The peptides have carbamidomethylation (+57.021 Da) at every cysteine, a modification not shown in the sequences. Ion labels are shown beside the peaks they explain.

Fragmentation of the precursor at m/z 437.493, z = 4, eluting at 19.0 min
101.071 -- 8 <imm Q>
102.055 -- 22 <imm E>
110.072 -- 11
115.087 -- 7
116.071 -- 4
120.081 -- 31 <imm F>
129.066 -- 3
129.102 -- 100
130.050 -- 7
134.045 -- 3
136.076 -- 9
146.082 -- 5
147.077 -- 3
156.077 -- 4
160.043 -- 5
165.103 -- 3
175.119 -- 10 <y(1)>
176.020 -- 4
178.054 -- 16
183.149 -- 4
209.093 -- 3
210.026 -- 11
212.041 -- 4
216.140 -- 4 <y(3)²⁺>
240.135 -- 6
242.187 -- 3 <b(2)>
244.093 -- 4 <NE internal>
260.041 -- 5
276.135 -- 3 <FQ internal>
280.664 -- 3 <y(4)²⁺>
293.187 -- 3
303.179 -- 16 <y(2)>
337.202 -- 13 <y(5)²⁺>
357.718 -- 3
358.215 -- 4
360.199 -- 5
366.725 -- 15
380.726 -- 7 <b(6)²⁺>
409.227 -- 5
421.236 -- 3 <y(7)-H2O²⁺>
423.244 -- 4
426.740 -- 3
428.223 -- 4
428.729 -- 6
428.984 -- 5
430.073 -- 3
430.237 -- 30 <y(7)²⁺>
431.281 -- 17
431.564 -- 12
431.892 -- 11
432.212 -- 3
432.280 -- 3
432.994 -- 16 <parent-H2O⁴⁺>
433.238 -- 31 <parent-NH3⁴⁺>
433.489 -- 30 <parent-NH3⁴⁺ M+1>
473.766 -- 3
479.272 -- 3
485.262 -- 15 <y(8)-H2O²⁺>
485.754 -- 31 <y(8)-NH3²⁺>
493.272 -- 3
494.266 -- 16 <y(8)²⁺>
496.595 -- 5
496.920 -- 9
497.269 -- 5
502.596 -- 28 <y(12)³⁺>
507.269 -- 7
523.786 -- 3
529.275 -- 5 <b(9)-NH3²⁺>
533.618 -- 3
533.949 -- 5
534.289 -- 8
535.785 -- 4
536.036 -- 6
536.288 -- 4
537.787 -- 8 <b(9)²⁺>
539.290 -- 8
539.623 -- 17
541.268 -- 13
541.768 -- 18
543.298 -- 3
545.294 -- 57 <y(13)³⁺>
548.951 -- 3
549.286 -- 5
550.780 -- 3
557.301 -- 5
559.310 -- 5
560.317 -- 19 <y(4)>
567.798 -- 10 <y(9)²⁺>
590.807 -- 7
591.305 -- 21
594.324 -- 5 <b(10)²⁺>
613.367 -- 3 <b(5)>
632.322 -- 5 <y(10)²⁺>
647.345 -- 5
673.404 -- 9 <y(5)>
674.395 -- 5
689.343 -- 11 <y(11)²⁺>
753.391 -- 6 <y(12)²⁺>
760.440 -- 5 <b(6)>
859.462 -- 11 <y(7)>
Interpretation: LKKNEFQGELEKQR (confident)
Formula: C76H127N23O24; Calculated monoisotopic mass: 1745.9424 Da; Share of listed intensity explained: 48%; Cleavages seen: 12 of 13; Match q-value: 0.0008; Protein match: Golgi membrane protein 1 (GOLM1, Q8NBJ4); Residues: 65-78; Observed mass: 1745.943 Da; Residues whose order the peaks leave open: G8-E9

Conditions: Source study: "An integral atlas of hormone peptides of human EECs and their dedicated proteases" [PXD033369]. Biological source: Homo sapiens. Recorded for this sample: genotype: wild type. The peptides were measured without protease digestion. Source instrument: Orbitrap Exploris 480.